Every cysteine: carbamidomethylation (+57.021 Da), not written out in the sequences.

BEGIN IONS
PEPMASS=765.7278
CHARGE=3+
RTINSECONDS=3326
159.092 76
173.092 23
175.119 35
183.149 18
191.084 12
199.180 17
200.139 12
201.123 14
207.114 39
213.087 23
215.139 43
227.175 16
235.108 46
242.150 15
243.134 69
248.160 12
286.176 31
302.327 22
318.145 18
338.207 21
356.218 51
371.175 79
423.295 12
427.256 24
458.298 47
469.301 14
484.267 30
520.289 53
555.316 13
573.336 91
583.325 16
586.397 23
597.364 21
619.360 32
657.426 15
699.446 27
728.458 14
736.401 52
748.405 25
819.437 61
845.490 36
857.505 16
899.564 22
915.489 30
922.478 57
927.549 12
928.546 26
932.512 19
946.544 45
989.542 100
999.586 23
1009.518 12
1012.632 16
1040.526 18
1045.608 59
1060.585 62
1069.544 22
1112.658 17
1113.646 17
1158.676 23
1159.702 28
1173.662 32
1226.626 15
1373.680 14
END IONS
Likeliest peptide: MSSIVKPPEAWFWYPITSR
Confidence in the match: high, 90%
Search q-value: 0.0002 | Measured neutral mass: 2294.162 Da | Residues the ladder does not order: M1-W11, P15-S18
Assignments: y1 at 175.119, y5 at 573.336, y6 at 736.401, y7 at 922.478, y8 at 1069.544, b11 at 1226.626, b12 at 1373.680, a2 at 191.084, imm(W) at 159.092
Likely also present: EIILAGLAEVPFTR [z=2] - b2 at 243.134, b3 at 356.218, b4 at 469.301, y4 at 520.289, b6 at 597.364, y5 at 619.360, y7 at 819.437, y9 at 989.542, y10 at 1060.585, y11 at 1173.662

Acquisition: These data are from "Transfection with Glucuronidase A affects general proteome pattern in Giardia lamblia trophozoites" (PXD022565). This one is from Giardia duodenalis assemblage B. Trophozoite pellets lysed in 8 M urea, reduced, alkylated, acetone precipitated, trypsin digested; 500 ng injected in triplicate on EASY-nLC 1000 C18 60 min gradient, Q Exactive HF, top-15 data-dependent acquisition. The sample was digested using trypsin. MS2 spectra: HCD, acquired on Q Exactive HF.